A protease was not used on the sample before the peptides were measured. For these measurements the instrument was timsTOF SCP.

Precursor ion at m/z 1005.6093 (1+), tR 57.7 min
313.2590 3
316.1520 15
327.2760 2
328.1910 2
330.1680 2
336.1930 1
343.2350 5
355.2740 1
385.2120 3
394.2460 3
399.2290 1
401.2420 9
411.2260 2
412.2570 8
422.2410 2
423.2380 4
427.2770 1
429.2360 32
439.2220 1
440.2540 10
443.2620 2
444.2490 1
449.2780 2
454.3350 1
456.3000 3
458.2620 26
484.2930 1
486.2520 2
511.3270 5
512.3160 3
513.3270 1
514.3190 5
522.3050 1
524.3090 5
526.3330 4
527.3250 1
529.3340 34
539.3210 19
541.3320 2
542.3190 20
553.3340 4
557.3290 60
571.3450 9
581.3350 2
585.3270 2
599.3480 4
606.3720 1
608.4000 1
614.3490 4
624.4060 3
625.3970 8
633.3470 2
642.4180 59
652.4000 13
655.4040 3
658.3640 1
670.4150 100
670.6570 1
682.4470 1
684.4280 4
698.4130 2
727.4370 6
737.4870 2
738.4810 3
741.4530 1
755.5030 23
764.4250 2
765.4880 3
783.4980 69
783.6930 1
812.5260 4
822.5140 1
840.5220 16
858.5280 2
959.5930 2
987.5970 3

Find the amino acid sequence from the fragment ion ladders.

Given a precursor m/z of 1005.6093 and a charge of 1+, the neutral mass equals 1004.602 Da.

Stepping through the y ions from the C-terminus, beginning from water plus a proton (19.018):
y ion 336.1930: +317.1752 = a stretch of undetermined residues
y ion 449.2780: +113.0850 = L/I
y ion 764.4250: +315.1470 = a stretch of undetermined residues
The whole peptide (MH+) lies 241.18 above the last y ion, matching a gap, perhaps K + L/I

For the b series, read from the N-terminus and start from a proton (1.007):
b ion 343.2350: +342.2277 = a stretch of undetermined residues
b ion 458.2620: +115.0270 = D
b ion 557.3290: +99.0670 = V
b ion 670.4150: +113.0860 = L/I
b ion 783.4980: +113.0830 = L/I
b ion 840.5220: +57.0240 = G
From the last b ion to the whole peptide (MH+, less water): 147.08 = F

b 343.2350 plus y 764.4250 differs from the neutral mass plus two protons by 101.04 = T

These singly charged ions give only part of the sequence: [241.18 Da]TDVLLGF. L = Leu or Ile.

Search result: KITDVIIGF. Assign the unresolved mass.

241.18 Da is KI, whose residues add up to 241.179.
Calculated mass 1004.591 Da; observed 1004.602 Da.

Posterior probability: 99%
Peaks accounted for: 316.1520 -> internal-TDV | 328.1910 -> internal-DVI | 330.1680 -> internal-ITD | 336.1930 -> y3 | 343.2350 -> b3 | 429.2360 -> internal-ITDV | 440.2540 -> b4-H2O | 449.2780 -> y4 | 458.2620 -> b4 | 529.3340 -> a5 | 539.3210 -> b5-H2O | 557.3290 -> b5 | 642.4180 -> a6 | 652.4000 -> b6-H2O | 670.4150 -> b6 | 755.5030 -> a7 | 764.4250 -> y7 | 765.4880 -> b7-H2O | 783.4980 -> b7 | 812.5260 -> a8 | 822.5140 -> b8-H2O | 840.5220 -> b8 | 987.5970 -> parent-H2O